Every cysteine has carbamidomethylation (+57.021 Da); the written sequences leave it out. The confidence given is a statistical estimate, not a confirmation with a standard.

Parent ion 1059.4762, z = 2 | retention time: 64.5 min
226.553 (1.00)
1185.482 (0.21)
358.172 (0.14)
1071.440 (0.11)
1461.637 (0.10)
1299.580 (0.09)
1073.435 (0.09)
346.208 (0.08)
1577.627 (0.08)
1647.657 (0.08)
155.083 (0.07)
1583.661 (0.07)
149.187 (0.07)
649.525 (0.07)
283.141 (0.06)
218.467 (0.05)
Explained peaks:
mz,ion
155.083,b2-H2O
283.141,b3-H2O
346.208,y3
358.172,b4
1071.440,y9
1185.482,y10
1461.637,y12
Candidate: ATQGLADYINSCGEEYAQK
Confidence: highly likely, 90%
Modified residues: only the fixed ones
Elemental formula: C89H136N24O34S
Theoretical neutral mass: 2116.9371 Da
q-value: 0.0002
Protein match: Phosphoglucomutase (SAMN02745226_01092, A0A1M7SMK2)
Measured neutral mass: 2116.938 Da

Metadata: This one is from Fervidobacterium gondwanense DSM 13020. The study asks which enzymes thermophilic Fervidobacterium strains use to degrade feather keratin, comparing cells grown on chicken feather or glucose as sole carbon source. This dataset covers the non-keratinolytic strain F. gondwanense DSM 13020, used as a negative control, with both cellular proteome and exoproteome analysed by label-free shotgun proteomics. Proteins extracted by bead-beating, short SDS-PAGE migration, single band excised, cysteine alkylation, trypsin digestion; peptides analysed on Orbitrap Exploris 480 in data-dependent mode; spectral counting quantification. The sample: strain: DSM 13020; genome: CP126501. Enzymatic digestion was performed using trypsin. Instrument used: Orbitrap Exploris 480.